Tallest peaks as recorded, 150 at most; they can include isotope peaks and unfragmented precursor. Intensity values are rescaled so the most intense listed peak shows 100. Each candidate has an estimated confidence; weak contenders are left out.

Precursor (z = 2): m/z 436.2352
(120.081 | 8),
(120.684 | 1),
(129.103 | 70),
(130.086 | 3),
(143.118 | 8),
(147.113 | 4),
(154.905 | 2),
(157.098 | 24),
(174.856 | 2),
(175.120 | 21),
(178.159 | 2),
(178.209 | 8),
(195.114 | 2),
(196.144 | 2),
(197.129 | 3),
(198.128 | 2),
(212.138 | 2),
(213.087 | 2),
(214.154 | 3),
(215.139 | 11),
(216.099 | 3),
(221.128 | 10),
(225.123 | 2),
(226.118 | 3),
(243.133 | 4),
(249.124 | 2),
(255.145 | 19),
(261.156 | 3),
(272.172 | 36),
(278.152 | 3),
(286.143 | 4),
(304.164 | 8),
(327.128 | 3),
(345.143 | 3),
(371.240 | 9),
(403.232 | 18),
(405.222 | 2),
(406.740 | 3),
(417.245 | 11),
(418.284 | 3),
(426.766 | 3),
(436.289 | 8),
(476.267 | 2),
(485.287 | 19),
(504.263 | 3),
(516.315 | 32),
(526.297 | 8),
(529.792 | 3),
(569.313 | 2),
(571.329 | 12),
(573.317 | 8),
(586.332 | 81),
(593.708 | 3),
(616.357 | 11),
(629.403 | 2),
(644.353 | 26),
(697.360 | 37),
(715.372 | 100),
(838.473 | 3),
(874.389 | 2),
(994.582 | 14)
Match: (carb)-IETNVPR, 90%
Molecular formula: C36H62N12O13
Monoisotopic mass: 870.4559 Da
Error: -0.1 ppm
Explained intensity: 61%
Bond coverage: 6 of 6
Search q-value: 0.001
Observed mass: 870.456 Da
Explained peaks: y1 (175.120), y2 (272.172), y3 (371.240), y4 (485.287), y5 (586.332), y6 (715.372), b1 (157.098), b2 (286.143), b6 (697.360), y2-NH3 (255.145), y5-NH3 (569.313), a1 (129.103), int. VP (197.129), int. TN (216.099), int. ETN-H2O (327.128), int. ETN (345.143)

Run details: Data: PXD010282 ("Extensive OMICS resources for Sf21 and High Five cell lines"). Species in the dataset: Spodoptera frugiperda and Trichoplusia ni. Conditions of this sample: strain: High Five; material: cells; extract: tryptic peptides, high pH reversed-phase prefractionated; method: MaxQuant Andromeda peak list, HCD FTMS. Protein digestion was performed with trypsin. Fragments with a clear isotope pattern were recalculated as singly charged ions.